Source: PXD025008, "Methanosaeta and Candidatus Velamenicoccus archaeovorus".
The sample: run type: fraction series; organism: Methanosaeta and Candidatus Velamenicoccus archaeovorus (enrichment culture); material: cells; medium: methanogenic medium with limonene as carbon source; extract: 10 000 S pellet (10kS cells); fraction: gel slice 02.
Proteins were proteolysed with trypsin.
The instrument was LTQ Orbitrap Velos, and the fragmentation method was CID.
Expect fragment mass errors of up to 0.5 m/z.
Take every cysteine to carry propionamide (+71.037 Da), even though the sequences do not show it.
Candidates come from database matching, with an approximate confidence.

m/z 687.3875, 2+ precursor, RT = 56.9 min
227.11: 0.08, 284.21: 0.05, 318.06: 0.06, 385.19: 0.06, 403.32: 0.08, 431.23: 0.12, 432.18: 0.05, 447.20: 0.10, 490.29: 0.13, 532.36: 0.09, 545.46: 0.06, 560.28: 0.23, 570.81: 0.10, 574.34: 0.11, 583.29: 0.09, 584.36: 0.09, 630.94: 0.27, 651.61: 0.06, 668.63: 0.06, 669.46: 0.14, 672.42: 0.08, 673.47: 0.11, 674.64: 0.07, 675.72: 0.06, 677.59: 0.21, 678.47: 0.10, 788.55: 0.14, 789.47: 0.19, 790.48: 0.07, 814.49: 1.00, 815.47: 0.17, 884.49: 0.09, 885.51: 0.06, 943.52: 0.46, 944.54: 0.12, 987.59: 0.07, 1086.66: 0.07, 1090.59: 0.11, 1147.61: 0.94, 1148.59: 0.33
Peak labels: y4 490.29; y7 814.49; y8 943.52; y9 1090.59; y10 1147.61; y10^2+ 574.34; y11^2+ 630.94; b2 227.11; b3 284.21; b4 431.23; b5 560.28; b8 884.49; a4 403.32; a5 532.36; b4 iso1 432.18; y7 iso1 815.47; b8 iso1 885.51; y8 iso1 944.54; y10 iso1 1148.59
Best candidate: ILGFEPQVTLEK
Match probability: 99%
Mods: none
Chemical formula: C64H104N14O19
Calculated mass: 1372.7602 Da
Matched intensity: 69%
Cleavages seen: 6 of 11
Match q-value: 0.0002
Measured neutral mass: 1372.760 Da
Order taken from the database: P6-V8, T9-K12